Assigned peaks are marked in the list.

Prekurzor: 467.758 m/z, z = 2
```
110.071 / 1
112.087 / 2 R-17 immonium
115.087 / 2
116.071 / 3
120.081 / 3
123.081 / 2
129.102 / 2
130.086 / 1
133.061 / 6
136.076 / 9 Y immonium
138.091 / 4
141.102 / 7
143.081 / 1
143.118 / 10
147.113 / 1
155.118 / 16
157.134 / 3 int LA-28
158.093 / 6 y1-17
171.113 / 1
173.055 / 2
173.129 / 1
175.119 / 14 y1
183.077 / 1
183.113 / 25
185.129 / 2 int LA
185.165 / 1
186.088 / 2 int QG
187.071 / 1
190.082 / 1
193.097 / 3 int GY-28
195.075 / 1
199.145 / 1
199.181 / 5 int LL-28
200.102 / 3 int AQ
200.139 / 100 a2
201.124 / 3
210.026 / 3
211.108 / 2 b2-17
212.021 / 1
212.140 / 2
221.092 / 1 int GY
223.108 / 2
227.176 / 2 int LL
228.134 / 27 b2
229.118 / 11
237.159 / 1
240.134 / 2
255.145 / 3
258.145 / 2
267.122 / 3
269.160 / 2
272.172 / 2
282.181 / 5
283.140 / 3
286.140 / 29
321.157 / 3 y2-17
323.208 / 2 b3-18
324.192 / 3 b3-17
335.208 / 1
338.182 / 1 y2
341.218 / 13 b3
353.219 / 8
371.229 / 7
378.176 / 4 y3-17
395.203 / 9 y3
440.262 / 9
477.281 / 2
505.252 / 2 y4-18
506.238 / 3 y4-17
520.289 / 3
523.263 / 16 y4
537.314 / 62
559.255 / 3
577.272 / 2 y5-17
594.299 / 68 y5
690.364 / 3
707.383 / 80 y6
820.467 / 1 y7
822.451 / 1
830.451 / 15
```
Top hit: NLLAQGYR
Estimated probability: 99%
PTMs: none
Chemical formula: C41H67N13O12
Calculated mass: 933.5032 Da
Matched intensity: 58%
Bonds covered: 7 of 7
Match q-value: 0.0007
Precursor neutral mass: 933.501 Da
Order not shown by the fragments: none

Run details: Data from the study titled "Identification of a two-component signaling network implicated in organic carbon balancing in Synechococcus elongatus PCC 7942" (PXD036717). The sample is from Synechococcus elongatus PCC 7942 = FACHB-805. Conditions of this sample: strain: PCC 7942; material: cells; genotype: sucrose export strain (CscB-SPS); extract: streptavidin-enriched biotinylated proteins; comparison: ManS-APEX2 bait versus parent strain without fusion. Proteolysis: trypsin. Analysis was carried out on Q Exactive. Note that fragments of known charge are reported as if singly charged.